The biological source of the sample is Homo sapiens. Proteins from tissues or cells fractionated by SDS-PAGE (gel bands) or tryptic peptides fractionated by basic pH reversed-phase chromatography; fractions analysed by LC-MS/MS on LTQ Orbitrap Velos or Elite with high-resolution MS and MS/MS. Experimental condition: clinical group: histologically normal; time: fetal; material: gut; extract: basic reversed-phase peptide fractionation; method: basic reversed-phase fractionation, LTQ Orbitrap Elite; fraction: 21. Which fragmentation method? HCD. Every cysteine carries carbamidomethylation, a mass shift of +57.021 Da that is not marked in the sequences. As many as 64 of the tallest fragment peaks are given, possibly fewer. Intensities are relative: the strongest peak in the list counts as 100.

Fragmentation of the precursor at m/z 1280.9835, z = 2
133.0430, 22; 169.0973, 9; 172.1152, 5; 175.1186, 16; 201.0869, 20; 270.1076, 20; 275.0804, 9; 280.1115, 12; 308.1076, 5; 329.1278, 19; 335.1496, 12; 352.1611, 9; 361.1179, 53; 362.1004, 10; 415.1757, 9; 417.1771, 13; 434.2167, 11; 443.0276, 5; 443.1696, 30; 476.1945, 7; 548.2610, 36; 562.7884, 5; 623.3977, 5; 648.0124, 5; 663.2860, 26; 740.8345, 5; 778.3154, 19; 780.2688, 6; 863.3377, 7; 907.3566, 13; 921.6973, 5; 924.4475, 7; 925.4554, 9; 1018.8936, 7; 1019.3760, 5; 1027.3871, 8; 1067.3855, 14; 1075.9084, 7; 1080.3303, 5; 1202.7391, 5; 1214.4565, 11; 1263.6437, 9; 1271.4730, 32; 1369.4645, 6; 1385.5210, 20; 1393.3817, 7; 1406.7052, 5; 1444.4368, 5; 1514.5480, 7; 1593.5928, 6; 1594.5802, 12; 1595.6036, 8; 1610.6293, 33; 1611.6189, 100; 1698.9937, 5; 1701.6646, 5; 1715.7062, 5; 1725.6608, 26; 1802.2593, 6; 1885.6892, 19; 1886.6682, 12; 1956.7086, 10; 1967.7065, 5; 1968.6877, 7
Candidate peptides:
* AECFPACNPQ[Deamidated]NGFCEDDNVCR - moderate
* AECFPACNPQN[Deamidated]GFCEDDNVCR - very weak
Same sequence; the site is what is uncertain.
Neutral mass: 2559.952 Da
Matched peaks for the first candidate: 1611.6189 (y13); 361.1179 (b3); 548.2610 (y4); 1271.4730 (y10); 443.1696 (PACN internal); 1725.6608 (y14); 663.2860 (y5); 133.0430 (immonium C(cam)); 201.0869 (b2); 1385.5210 (y11); 1885.6892 (y15); 778.3154 (y6); 329.1278 (PAC internal); 175.1186 (y1); 1067.3855 (y8); 907.3566 (y7); 1594.5802 (y13-NH3); 280.1115 (CF-CO internal); 335.1496 (y2); 434.2167 (y3); 1214.4565 (y9); 169.0973 (PA internal); 275.0804 (CN internal); 1027.3871 (y17++); 476.1945 (CFPA internal); 863.3377 (y14++); 1593.5928 (y13-H2O); 308.1076 (CF internal)